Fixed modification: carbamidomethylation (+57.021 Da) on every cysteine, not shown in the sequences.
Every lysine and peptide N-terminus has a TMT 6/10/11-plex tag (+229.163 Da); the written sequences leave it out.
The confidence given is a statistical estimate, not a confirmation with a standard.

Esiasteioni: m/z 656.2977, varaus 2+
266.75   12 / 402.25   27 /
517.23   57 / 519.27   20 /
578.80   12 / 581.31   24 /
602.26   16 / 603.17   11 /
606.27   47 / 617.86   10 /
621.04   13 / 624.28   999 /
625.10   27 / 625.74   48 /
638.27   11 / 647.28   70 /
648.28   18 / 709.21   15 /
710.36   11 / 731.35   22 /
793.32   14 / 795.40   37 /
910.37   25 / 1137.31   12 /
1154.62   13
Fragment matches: 795.40 (y(6)), 910.37 (y(7) +D), 402.25 (b(2) +GD), 517.23 (b(3) +D), 793.32 (b(5) +M(+15.99)E)
Candidate: GDDM(+15.99)ELCAR, probability 0.90
Modified residues: oxidation on M4 | Elemental formula: C48[13C]4H87N14[15N]O20S2 | Calculated monoisotopic mass: 1310.5798 Da | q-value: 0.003 | Protein: Apoptosis inhibitory 5 (PAPYR_4400, A0ABQ8UMG6) | Neutral mass: 1310.581 Da | Residues the ladder does not order: G1-D2, M4-E5, L6-R9

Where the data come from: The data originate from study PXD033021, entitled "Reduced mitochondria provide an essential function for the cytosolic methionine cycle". Organism(s): Paratrimastix pyriformis. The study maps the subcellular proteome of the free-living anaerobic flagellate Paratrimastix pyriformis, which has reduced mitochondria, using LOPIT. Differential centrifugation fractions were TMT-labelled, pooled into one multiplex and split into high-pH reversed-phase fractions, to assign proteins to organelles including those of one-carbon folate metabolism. Sample details: material: cells; tmt channels: differential centrifugation subcellular fractions (LOPIT). Proteins were digested with trypsin. Spectra from Orbitrap Fusion, fragmentation method CID. MS2 resolution: low (0.5 m/z tolerance).